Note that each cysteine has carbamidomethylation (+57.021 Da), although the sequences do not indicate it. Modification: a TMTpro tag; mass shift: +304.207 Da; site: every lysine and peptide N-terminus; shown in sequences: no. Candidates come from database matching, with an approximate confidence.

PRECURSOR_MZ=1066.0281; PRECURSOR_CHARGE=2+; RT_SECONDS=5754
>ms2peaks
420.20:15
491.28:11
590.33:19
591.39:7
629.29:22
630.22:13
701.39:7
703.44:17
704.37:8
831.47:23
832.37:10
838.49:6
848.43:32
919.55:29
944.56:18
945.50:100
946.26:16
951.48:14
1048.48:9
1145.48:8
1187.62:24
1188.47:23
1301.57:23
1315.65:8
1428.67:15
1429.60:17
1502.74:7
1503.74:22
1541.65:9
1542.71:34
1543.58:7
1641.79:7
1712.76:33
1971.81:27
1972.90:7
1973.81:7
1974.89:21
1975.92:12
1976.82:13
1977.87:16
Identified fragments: 629.29 -> y(4), 945.50 -> y(7), 1187.62 -> y(9), 1428.67 -> y(11), 1541.65 -> y(12), 420.20 -> b(1), 491.28 -> b(2), 590.33 -> b(3), 703.44 -> b(4), 831.47 -> b(5), 944.56 -> b(6), 1502.74 -> b(11), 591.39 -> b(3) 13C, 704.37 -> b(4) 13C, 832.37 -> b(5) 13C, 1188.47 -> y(9) 13C
Top candidate: DAVLQLLENSDCMYR
Certainty: very strong
Calculated monoisotopic mass: 2130.0410 Da
Backbone bonds with an ion: 8 of 14
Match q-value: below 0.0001
From protein: Zinc carboxypeptidase (KY5_5133c, A0A291QEK4)
Residues: 420-434

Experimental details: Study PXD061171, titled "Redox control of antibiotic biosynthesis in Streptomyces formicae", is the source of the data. Source species: Streptomyces formicae. Sample details: material: whole-cell biomass; medium: SFM agar; time: 5 days growth. Digest: trypsin. Spectra were acquired by CID fragmentation; the instrument was Orbitrap Eclipse. Fragment tolerance: 0.5 m/z.